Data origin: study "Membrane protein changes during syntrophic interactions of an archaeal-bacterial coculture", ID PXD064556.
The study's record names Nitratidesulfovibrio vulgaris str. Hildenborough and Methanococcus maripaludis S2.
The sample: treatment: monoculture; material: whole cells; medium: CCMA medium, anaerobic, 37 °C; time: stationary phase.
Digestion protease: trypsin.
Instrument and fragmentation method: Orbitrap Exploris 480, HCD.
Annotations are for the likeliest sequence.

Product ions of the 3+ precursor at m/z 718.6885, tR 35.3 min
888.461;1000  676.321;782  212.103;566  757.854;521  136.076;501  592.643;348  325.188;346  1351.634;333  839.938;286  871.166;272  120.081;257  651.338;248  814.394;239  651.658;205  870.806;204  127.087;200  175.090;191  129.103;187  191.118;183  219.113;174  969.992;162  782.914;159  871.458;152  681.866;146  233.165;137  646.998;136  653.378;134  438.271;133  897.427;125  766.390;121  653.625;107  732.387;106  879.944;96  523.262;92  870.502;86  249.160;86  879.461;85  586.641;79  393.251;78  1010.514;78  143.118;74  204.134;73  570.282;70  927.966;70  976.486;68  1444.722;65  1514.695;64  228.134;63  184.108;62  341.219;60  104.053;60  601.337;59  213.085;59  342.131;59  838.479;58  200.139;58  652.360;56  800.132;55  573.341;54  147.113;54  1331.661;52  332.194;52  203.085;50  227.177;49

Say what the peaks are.
523.262 y4, 766.390 y6, 897.427 y7, 1010.514 y8, 570.282 y9 2+, 1351.634 y11, 676.321 y11 2+, 1514.695 y12, 757.854 y12 2+, 814.394 y13 2+, 927.966 y15 2+, 976.486 y16 2+, 203.085 b2, 175.090 a2, 325.188 internal PNI, 341.219 internal NIL, 342.131 internal PDE, 438.271 internal PNIL, 601.337 internal PNILY, 104.053 immonium M, 136.076 immonium Y

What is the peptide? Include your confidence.
- AMPNILYPDELMDKAYNR (almost certain, 99%)

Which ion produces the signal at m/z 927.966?
Ion: y15 2+. m/z: 927.966. Corresponds to the last 15 residues (NILYPDELMDKAYNR), charge 2+.

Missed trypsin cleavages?
Missed cleavages: 1; C-terminal to K14.

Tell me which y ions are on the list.
y4, y6, y7, y8, y9, y11, y12, y13, y15 and y16.